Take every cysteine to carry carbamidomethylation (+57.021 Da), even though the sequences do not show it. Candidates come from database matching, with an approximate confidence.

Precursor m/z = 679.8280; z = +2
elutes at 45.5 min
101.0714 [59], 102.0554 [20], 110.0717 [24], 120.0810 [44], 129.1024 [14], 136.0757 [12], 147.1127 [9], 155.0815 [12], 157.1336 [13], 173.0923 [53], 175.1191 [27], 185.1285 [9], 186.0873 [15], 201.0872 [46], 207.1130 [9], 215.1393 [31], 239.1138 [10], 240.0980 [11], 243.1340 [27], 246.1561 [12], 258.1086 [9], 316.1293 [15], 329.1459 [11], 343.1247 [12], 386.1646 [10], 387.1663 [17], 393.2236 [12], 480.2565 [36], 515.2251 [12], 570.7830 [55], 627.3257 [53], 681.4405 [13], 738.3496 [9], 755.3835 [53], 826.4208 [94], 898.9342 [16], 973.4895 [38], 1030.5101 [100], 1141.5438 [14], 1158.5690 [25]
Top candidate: AEQGFAQFSFAR
Certainty: firm
Other possibilities: n/a
Chemical formula: C62H87N17O18; Precursor error: -0.0 ppm; Backbone bonds with an ion: 10 of 11; Source protein: ABC transporter substrate-binding protein (H16_A3688, Q0K5H6); Protein positions: 365-376; Observed mass: 1357.641 Da; Specificity: one end was not made by the enzyme
Marked peaks: imm. Q (101.0714), imm. E (102.0554), imm. F (120.0810), a2 (173.0923), y1 (175.1191), internal-QG (186.0873), b2 (201.0872), internal-EQ-18 (240.0980), y2 (246.1561), internal-EQ (258.1086), b3 (329.1459), b4 (386.1646), y3 (393.2236), y4 (480.2565), b5-18 (515.2251), y10-18(2+) (570.7830), y5 (627.3257), y6 (755.3835), y7 (826.4208), y8 (973.4895), y9 (1030.5101), y10-17 (1141.5438), y10 (1158.5690)

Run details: This one is from Cupriavidus necator H16. Recorded for this sample: strain: H16 (DSM 428); genome: GCA_000009285.2; material: whole cells; setting: chemostat steady state; medium: minimal medium, ammonium limitation (fructose carbon source); dilution rate: 0.20 per hour. The digesting enzyme was trypsin. Acquisition details: instrument Q Exactive HF, fragmentation HCD.